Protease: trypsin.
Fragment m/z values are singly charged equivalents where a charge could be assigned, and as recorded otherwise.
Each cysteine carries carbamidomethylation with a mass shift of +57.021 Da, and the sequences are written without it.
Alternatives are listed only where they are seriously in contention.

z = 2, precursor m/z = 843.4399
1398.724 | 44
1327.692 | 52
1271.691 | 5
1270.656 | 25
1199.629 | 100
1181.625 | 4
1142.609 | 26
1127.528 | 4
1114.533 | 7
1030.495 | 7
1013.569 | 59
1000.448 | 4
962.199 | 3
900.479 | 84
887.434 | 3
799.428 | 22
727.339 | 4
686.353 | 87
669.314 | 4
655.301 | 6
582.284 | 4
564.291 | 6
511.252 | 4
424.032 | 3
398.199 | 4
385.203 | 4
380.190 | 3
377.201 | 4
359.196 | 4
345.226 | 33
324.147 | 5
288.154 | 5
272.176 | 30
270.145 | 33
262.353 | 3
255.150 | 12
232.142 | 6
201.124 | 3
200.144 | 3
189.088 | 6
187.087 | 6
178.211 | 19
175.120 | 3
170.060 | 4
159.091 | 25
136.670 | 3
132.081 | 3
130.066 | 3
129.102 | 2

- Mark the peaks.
  y1: 175.120
b2: 189.088
internal-TV: 201.124
y2: 232.142
b3-H2O: 270.145
b3: 288.154
y3: 345.226
b4: 359.196
b5-H2O: 398.199
b8-H2O: 655.301
y6-NH3: 669.314
y6: 686.353
y7: 799.428
b10: 887.434
y8: 900.479
y9: 1013.569
y10: 1142.609
y11-H2O: 1181.625
y11: 1199.629
y12: 1270.656
y13: 1327.692
y14: 1398.724

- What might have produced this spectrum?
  {"STVAGAGEITLPEDLGR": 0.99}

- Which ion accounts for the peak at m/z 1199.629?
  The peak at m/z 1199.629 is the ion y11, which here means the last 11 residues (GEITLPEDLGR), charge 1+.

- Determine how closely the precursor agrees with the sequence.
  With a calculated m/z of 843.4389, the error comes to +1.2 ppm.

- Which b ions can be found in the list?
  b2, b3, b4 and b10.

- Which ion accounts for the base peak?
  At m/z 1199.629 the ion is y11, which denotes the last 11 residues (GEITLPEDLGR), charge 1+.